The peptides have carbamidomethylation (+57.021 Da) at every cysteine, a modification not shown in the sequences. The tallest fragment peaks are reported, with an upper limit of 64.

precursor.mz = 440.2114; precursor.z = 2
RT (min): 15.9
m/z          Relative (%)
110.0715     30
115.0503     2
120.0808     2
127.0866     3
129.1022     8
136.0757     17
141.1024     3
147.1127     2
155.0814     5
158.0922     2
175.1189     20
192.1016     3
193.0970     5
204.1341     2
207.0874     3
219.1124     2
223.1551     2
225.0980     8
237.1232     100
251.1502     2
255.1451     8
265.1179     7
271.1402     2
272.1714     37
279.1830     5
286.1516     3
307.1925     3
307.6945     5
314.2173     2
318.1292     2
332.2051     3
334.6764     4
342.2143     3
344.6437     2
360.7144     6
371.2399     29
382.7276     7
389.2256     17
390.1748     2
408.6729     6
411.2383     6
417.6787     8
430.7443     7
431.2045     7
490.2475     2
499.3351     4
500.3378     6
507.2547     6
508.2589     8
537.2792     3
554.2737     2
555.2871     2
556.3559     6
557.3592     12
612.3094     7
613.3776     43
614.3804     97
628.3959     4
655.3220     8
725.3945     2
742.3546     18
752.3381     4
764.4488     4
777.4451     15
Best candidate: HSTFMTR
Probability correct: 98%
Modifications: none
Error: +1.6 ppm
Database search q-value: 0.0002
Protein: RING-type E3 ubiquitin transferase (A0A0F7SNY7)
Protein positions: 450-456
Taxon: Phaffia rhodozyma
Peaks accounted for:
| m/z | ion |
|---|---|
| 175.1189 | y(1) |
| 554.2737 | y(4) |
| 655.3220 | y(5) |
| 742.3546 | y(6) |
| 225.0980 | b(2) |
| 158.0922 | y(1)-NH3 |
| 207.0874 | b(2)-H2O |
| 431.2045 | precursor-H2O++ |
| 110.0715 | Imm-H |
| 120.0808 | Imm-F |

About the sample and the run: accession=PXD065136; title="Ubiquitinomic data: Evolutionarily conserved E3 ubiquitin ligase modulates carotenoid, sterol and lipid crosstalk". The analysed material came from Phaffia rhodozyma. Recorded for this sample: strain: CBS 6938; genotype: wild type; material: cells; time: 12 h culture; extract: K-ε-GG ubiquitin remnant peptide enrichment. The sample was digested using trypsin. The spectra come from Q Exactive HF-X, and fragmentation was by HCD.